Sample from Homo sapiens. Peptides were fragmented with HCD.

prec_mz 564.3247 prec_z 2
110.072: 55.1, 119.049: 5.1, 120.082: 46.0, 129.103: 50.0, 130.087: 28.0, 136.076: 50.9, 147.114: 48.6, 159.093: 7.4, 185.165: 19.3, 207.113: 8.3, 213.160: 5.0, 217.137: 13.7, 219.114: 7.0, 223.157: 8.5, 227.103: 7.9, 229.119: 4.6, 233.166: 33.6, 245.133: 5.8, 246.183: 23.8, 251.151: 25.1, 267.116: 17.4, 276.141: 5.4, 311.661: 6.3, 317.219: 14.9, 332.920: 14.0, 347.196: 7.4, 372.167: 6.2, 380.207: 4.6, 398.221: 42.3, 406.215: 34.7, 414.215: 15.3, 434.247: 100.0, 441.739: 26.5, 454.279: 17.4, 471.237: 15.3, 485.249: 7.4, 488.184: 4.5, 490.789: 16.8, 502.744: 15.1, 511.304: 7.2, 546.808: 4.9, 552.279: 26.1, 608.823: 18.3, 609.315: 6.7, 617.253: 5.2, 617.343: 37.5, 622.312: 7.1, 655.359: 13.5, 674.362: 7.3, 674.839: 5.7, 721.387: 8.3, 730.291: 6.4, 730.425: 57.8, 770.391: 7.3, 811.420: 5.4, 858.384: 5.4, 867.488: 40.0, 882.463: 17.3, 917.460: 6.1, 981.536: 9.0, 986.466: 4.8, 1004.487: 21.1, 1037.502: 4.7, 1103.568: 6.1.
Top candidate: FLHIYHAVK (prob. 0.99)
Formula: C56H82N14O11; Matched intensity: 73%; Cleavages seen: 8 of 8; From protein: Glutamate--cysteine ligase catalytic subunit (GCLC, P48506); Residues: 30-38
Matched peaks: 110.072: H immonium | 120.082: F immonium | 129.103: y1-H2O | 130.087: y1-NH3 | 136.076: Y immonium | 147.114: y1 | 223.157: int LH-CO | 233.166: a2 | 246.183: y2 | 251.151: int LH | 317.219: y3 | 372.167: int YHA | 380.207: b3-H2O | 398.221: b3 | 406.215: b6++ | 414.215: int HIY | 434.247: y7++ | 441.739: b7++ | 454.279: y4 | 471.237: int YHAV | 485.249: int IYHA | 490.789: y8++ | 511.304: b4 | 617.343: y5 | 674.362: b5 | 730.425: y6 | 811.420: b6 | 867.488: y7 | 882.463: b7 | 981.536: b8